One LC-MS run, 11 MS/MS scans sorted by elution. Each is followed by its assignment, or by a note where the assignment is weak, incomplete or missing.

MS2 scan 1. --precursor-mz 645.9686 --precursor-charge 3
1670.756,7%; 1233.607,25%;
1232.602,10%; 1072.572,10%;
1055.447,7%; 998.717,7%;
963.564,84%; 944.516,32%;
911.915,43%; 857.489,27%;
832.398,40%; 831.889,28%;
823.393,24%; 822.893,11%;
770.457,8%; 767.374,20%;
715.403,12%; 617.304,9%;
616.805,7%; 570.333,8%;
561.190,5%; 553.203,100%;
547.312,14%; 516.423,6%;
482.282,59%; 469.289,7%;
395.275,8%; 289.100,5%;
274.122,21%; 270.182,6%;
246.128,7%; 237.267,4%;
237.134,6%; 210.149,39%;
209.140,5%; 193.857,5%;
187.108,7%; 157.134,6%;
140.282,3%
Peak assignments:
469.289  y4
570.333  y5
770.457  y7
857.489  y8
944.516  y9
1072.572  y10
1232.602  y11
616.805  y11++
767.374  y14++
831.889  y15++
911.915  y16++
274.122  b2
822.893  y15-H2O++
823.393  y15-NH3++
246.128  a2
617.304  y11++ iso1
832.398  y15++ iso1
Peptide: LC(cam)ESDVC(cam)QSSSLTGHKK, probability 99%
Formula: C77H130N24O30S2
Explained intensity: 43%
Backbone bonds with an ion: 10 of 16
Protein: Zinc finger and SCAN domain-containing protein 26 (ZSCAN26, Q16670)
Protein positions: 258-274
Neutral mass: 1934.884 Da

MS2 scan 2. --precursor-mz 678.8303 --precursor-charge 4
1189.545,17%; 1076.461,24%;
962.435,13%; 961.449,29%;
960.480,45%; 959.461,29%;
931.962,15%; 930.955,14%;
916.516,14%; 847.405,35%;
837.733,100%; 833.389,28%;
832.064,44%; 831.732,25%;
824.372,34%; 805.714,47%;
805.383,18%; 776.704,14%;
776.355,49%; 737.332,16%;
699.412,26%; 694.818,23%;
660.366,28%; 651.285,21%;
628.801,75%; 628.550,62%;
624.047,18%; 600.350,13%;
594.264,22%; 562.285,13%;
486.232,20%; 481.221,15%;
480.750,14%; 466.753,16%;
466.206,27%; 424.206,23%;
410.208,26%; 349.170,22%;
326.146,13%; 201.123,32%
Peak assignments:
349.170  y3
486.232  y4
737.332  y7
824.372  y8
481.221  y9++
1076.461  y10
1189.545  y11
694.818  y13++
776.355  y14++
930.955  y17++
959.461  y18++
805.383  y23+++
837.733  y24+++
628.550  y24++++
201.123  b2
833.389  b9-H2O
466.206  int(PSGSH)
594.264  int(PSGSHQ)
628.801  y24++++ iso1
805.714  y23+++ iso1
Peptide: SLPSGSHQGPVIYAQLDHSGGHHSDK with an M+1 precursor, probability 90%
Formula: C116H175N37O39
Explained intensity: 60%
Backbone bonds with an ion: 13 of 25
Protein: Myelin protein zero-like protein 1 (MPZL1, O95297)
Protein positions: 229-254
Neutral mass: 2711.292 Da (M+1 peak)

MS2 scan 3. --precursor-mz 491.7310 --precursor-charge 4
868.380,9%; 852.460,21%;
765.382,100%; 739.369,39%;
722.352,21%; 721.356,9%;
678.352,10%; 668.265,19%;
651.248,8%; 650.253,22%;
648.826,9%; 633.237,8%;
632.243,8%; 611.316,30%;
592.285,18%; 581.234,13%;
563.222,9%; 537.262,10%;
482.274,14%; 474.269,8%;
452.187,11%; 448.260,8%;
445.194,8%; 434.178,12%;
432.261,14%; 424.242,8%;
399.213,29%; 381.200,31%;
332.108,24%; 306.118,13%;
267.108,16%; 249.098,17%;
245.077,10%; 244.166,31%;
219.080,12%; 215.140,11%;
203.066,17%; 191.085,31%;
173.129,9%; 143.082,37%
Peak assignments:
244.166  y2
482.274  y4
611.316  y5
739.369  y6
852.460  y7
592.285  y10++
648.826  y11++
267.108  b2
452.187  b4
581.234  b5
668.265  b6
868.380  b8
722.352  y6-NH3
249.098  b2-H2O
306.118  b3-H2O
434.178  b4-H2O
563.222  b5-H2O
650.253  b6-H2O
203.066  int(SD)
245.077  int(DE)
332.108  int(SDE)
445.194  int(LSDE)
Peptide: EHGQESLSDELQETHPK, probability 99%
Formula: C81H126N24O33
Explained intensity: 52%
Backbone bonds with an ion: 11 of 16
Protein: Zinc finger protein 691 (ZNF691, Q5VV52)
Protein positions: 70-86
Neutral mass: 1962.895 Da

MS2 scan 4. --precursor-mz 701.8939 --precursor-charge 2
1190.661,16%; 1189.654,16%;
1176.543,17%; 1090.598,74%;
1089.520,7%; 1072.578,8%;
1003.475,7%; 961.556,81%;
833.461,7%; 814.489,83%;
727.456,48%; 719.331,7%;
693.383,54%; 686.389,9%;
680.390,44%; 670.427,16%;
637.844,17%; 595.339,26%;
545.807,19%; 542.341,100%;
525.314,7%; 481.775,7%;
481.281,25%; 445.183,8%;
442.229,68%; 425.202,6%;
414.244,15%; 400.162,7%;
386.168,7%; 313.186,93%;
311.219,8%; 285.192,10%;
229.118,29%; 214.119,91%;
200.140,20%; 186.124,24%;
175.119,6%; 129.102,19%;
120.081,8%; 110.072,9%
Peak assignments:
542.341  y5
727.456  y7
814.489  y8
961.556  y9
481.281  y9++
1090.598  y10
545.807  y10++
595.339  y11++
214.119  b2
313.186  b3
442.229  b4
129.102  y1-H2O
525.314  y5-NH3
1072.578  y10-H2O
186.124  a2
285.192  a3
693.383  parent-NH3++
229.118  int(VE)
120.081  imm(F)
Peptide: (carb)-GIVEFSGKPAARK, probability 99%
Formula: C62H103N19O18
Explained intensity: 77%
Backbone bonds with an ion: 6 of 12
Protein: Non-POU domain-containing octamer-binding protein (NONO, Q15233)
Protein positions: 191-203
Neutral mass: 1401.773 Da

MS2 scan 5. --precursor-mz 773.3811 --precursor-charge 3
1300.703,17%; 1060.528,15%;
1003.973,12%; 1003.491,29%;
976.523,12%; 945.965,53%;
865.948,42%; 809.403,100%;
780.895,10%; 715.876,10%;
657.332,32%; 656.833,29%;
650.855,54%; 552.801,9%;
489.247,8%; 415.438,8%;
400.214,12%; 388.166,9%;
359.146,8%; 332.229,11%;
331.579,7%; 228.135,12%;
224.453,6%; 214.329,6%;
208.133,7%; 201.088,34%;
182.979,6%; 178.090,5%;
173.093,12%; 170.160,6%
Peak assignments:
332.229  y3
976.523  y9
552.801  y10++
1300.703  y12
650.855  y12++
780.895  y14++
809.403  y15++
865.948  y16++
945.965  y17++
201.088  b2
173.093  a2
228.135  int(LN)
388.166  int(LNC(cam))
Peptide: AELNC(cam)LGMEPVQTANSRN(deam)GKK, probability 85%
Formula: C94H160N30O34S2
Explained intensity: 64%
Backbone bonds with an ion: 9 of 20
Protein: Chromodomain-helicase-DNA-binding protein 8 (CHD8, Q9HCK8)
Protein positions: 2374-2394
Neutral mass: 2317.121 Da

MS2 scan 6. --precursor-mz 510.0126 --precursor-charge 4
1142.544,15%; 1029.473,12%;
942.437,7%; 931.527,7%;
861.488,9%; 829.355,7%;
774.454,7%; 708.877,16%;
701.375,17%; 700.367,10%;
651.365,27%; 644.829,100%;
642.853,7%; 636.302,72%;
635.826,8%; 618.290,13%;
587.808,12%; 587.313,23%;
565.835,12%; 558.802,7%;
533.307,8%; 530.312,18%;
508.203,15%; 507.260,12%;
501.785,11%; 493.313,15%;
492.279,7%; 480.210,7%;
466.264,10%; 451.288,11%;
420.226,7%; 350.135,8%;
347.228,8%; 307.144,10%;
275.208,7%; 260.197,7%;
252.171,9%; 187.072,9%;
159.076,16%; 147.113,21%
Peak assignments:
147.113  y1
260.197  y2
347.228  y3
931.527  y8
466.264  y8++
501.785  y9++
558.802  y10++
587.313  y11++
644.829  y12++
701.375  y13++
507.260  b5
636.302  b6
635.826  y12-H2O++
618.290  b6-H2O
159.076  int(TG)
187.072  int(GE)
350.135  int(YGE)
Peptide: KTGYGELN(deam)GNAGEREISLK, probability 95%; or KTGYGELNGN(deam)AGEREISLK, probability 5%
Localization is not certain.
Formula: C86H141N25O32
Explained intensity: 58%
Backbone bonds with an ion: 10 of 18
Protein: FMR1-interacting protein NUFIP2 (NUFIP2, Q7Z417)
Protein positions: 91-109
Neutral mass: 2036.021 Da

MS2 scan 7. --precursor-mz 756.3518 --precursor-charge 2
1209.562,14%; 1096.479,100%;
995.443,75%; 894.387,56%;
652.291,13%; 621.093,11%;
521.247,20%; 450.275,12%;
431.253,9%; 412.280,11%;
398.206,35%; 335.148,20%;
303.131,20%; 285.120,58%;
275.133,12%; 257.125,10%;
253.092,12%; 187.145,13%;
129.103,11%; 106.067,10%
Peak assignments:
335.148  y2
521.247  y4
652.291  y5
894.387  y7
995.443  y8
1096.479  y9
1209.562  y10
303.131  b3
285.120  b3-H2O
398.206  b4-H2O
275.133  a3
Peptide: (carb)-TGTLTTNQMSVC(cam)R, probability 99%
Formula: C58H102N20O23S2
Explained intensity: 81%
Backbone bonds with an ion: 7 of 12
Neutral mass: 1510.689 Da

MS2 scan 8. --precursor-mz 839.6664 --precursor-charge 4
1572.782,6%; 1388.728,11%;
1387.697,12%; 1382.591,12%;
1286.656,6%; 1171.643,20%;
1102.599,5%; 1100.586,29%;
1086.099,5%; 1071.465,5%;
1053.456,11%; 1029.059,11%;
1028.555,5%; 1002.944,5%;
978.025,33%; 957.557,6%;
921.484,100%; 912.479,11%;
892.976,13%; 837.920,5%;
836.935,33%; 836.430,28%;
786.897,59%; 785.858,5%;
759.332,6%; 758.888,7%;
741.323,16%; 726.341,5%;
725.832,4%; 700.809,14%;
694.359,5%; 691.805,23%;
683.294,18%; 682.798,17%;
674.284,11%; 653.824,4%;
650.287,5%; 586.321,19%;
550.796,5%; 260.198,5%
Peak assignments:
260.198  y2
1100.586  y9
550.796  y9++
1171.643  y10
586.321  y10++
1286.656  y11
1387.697  y12
694.359  y12++
1572.782  y14
786.897  y14++
836.430  y15++
892.976  y16++
921.484  y17++
978.025  y18++
1028.555  y19++
759.332  b6
1071.465  b9
650.287  b11++
700.809  b12++
785.858  b14++
912.479  y17-H2O++
741.323  b6-H2O
1053.456  b9-H2O
1382.591  b12-H2O
691.805  b12-H2O++
836.935  y15++ iso1
1029.059  y19++ iso1
Peptide: ETEQDRPSQNNTIGLVGQTDAPEVTREELK with an M+1 precursor, probability 90%
Formula: C138H228N42O55
Explained intensity: 83%
Backbone bonds with an ion: 13 of 29
Protein: Integrator complex subunit 2 (INTS2, Q9H0H0)
Protein positions: 898-927
Neutral mass: 3354.636 Da (M+1 peak)

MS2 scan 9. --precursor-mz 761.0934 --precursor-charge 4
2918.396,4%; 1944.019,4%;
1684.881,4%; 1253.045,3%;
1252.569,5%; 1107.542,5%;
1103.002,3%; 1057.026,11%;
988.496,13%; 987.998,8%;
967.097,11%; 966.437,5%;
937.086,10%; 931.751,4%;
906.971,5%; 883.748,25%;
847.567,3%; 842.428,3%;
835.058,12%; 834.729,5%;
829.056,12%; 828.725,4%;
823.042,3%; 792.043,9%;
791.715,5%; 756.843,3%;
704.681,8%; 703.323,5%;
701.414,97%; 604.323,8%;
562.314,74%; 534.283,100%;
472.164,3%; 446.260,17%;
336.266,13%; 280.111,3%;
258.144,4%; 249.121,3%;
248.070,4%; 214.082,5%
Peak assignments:
446.260  y4
604.323  y10++
842.428  y14++
987.998  y16++
704.681  y17+++
791.715  y19+++
834.729  y20+++
883.748  y21+++
937.086  y22+++
258.144  y2-H2O
214.082  b3-H2O
792.043  y19+++ iso1
835.058  y20+++ iso1
988.496  y16++ iso1
Peptide: GSSC(cam)FEC(cam)THYQSFLEYREVVDGLEK with an M+1 precursor, probability 60%; or GSSC(cam)FEC(cam)THYQ(deam)SFLEYREVVDGLEK, probability 30%
The 1 Da shift has two readings: isotope or deamidation.
Protein: Catechol O-methyltransferase (COMT, P21964)
Protein positions: 235-259
Neutral mass: 3040.344 Da (M+1 peak)

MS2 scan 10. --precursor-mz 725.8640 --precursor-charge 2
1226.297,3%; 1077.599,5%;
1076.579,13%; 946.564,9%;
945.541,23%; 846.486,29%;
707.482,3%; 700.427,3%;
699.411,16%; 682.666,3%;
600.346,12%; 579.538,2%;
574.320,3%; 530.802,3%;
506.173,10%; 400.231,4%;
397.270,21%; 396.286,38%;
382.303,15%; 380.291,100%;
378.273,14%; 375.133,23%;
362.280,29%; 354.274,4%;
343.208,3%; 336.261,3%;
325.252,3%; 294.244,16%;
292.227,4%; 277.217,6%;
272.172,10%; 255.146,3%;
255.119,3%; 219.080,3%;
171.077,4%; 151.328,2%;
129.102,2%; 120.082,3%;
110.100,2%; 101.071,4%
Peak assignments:
272.172  y2
343.208  y3
400.231  y4
600.346  y6
699.411  y7
846.486  y8
945.541  y9
1076.579  y10
375.133  b3
506.173  b4
255.146  y2-NH3
219.080  a2
101.071  imm(Q)
120.082  imm(F)
Peptide: DMQMVFVSLGAPR, probability 99%
Formula: C63H103N17O18S2
Explained intensity: 34%
Backbone bonds with an ion: 8 of 12
Protein: Ubiquitin carboxyl-terminal hydrolase 34 (USP34, Q70CQ2)
Protein positions: 1304-1316
Neutral mass: 1449.713 Da

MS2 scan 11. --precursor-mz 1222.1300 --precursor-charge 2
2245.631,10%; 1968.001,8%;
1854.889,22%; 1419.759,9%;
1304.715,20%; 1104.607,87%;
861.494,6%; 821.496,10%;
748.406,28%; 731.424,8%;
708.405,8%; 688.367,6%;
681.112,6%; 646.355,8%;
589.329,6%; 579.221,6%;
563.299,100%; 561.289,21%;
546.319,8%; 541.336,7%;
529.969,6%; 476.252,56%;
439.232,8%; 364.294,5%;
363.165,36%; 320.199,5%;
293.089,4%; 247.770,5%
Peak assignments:
439.232  y3
708.405  y6
821.496  y7
1104.607  y10
1304.715  y12
1419.759  y13
1854.889  y18
1968.001  y19
363.165  b3
476.252  b4
589.329  b5
646.355  b6
Peptide: (carb)-GVYIIGSSGFDSIPADLGVIYTR, probability 90%
Formula: C111H171N27O35
Explained intensity: 55%
Backbone bonds with an ion: 10 of 22
Protein: Saccharopine dehydrogenase-like oxidoreductase (SCCPDH, Q8NBX0)
Protein positions: 145-167
Neutral mass: 2442.245 Da

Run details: Sample species: Homo sapiens. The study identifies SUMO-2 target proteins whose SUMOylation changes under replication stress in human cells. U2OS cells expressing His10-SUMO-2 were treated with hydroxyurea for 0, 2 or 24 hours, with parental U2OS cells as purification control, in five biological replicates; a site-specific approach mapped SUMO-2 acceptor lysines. Experimental condition: strain: U2OS; extract: His10-SUMO-2 conjugate purification (denaturing). Proteins were proteolysed with trypsin. Fragment ions were generated by HCD.